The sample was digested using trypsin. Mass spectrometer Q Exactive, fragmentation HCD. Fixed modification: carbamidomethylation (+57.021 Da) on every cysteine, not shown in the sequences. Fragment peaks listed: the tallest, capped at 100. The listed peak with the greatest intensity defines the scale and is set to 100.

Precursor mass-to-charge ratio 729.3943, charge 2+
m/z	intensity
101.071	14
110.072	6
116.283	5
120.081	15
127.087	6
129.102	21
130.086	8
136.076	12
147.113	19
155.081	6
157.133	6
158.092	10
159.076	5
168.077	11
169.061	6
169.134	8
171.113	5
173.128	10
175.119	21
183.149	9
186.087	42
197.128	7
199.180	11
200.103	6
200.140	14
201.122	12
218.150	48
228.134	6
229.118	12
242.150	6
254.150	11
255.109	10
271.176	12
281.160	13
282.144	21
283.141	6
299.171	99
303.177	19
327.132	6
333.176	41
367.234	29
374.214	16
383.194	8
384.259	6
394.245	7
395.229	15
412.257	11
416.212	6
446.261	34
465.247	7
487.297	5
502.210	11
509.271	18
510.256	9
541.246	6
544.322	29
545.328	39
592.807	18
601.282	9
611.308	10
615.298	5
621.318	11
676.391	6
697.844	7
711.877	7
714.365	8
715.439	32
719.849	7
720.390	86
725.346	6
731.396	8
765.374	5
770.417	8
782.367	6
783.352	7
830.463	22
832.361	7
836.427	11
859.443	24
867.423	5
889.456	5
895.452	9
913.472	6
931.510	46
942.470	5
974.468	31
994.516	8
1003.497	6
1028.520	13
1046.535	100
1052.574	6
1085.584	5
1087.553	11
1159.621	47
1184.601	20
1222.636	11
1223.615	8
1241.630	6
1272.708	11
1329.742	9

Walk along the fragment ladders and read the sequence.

The precursor ion at m/z 729.3943 carries charge 2+, so its neutral mass is 1456.774 Da.

The y ladder begins at 19.018 (water plus a proton) and is read from the C-terminus:
y1 147.113: +128.095 = K
y2 218.150: +71.037 = A
y3 333.176: +115.026 = D
y4 446.261: +113.085 = L/I
y5 545.328: +99.067 = V
y7 715.439: +170.111 = tentatively A + V, or G + L/I, order unknown
y8 830.463: +115.024 = D
y9 931.510: +101.047 = T
y10 1046.535: +115.025 = D
y11 1159.621: +113.086 = L/I
y12 1272.708: +113.087 = L/I
From the last y ion up to MH+: 185.07 = tentatively A + N, or G + Q, order unknown

Take a proton (1.007) as the start and read the b series from the N-terminus:
b2 186.087: +185.080 = tentatively A + N, or G + Q, order unknown
b3 299.171: +113.084 = L/I
b4 412.257: +113.086 = L/I
b 913.472: +501.215 = a gap that this step does not resolve

Combined: [185.080]LLDTD[170.111]VLDAK. These steps give only the mass of each gap. L is written for L/I.

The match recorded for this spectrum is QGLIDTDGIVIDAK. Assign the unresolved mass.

185.080 Da is QG, whose residues add up to 185.080.
170.111 Da is GI, whose residues add up to 170.106.
Total: 1456.777 Da calculated, 1456.774 Da from the precursor.

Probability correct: 99%
Identified fragments: a1 (101.071) | y1-H2O (129.102) | y1-NH3 (130.086) | y1 (147.113) | a2 (158.092) | b2-H2O (168.077) | b2-NH3 (169.061) | int GL (171.113) | b2 (186.087) | y2-H2O (200.140) | y2-NH3 (201.122) | y2 (218.150) | int ID (229.118) | a3 (271.176) | b3-H2O (281.160) | b3-NH3 (282.144) | b3 (299.171) | y3 (333.176) | a4 (384.259) | b4-H2O (394.245) | b4-NH3 (395.229) | b4 (412.257) | y4 (446.261) | b5-H2O (509.271) | b5-NH3 (510.256) | y5 (545.328) | b6-NH3 (611.308) | y7 (715.439) | precursor-H2O^2 (720.390) | b7-H2O (725.346) | b8-H2O (782.367) | b8-NH3 (783.352) | y8 (830.463) | b9-H2O (895.452) | b9 (913.472) | y9 (931.510) | b10-H2O (994.516) | y10-H2O (1028.520) | y10 (1046.535) | y11 (1159.621) | b12-H2O (1222.636) | b12-NH3 (1223.615) | y12 (1272.708)